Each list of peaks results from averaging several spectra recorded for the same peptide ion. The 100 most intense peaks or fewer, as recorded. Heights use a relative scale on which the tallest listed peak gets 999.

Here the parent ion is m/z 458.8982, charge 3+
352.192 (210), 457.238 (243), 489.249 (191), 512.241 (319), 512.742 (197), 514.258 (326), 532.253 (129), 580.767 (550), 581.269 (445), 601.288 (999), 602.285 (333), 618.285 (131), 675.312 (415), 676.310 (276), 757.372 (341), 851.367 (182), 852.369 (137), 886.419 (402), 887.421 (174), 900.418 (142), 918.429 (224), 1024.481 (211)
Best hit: TLHHEGVSGFYK
Posterior probability: 0.99
Mods: none
Molecular formula: C63H91N17O18
Order not shown by the fragments: T1-L2, F10-K12
Identified fragments:
mz,ion
601.288,y5
580.767,y10 2+
581.269,y10 2+ iso1
675.312,b6
886.419,y8
757.372,y7
602.285,y5 iso1
514.258,y4
512.241,y9 2+
676.310,b6 iso1
457.238,y3
918.429,b9
352.192,b3
512.742,y9 2+ iso1
489.249,b4
887.421,y8 iso1
900.418,b9-H2O
618.285,b5

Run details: The biological source of the sample is Zea mays. The technique used to fragment the peptides was CID.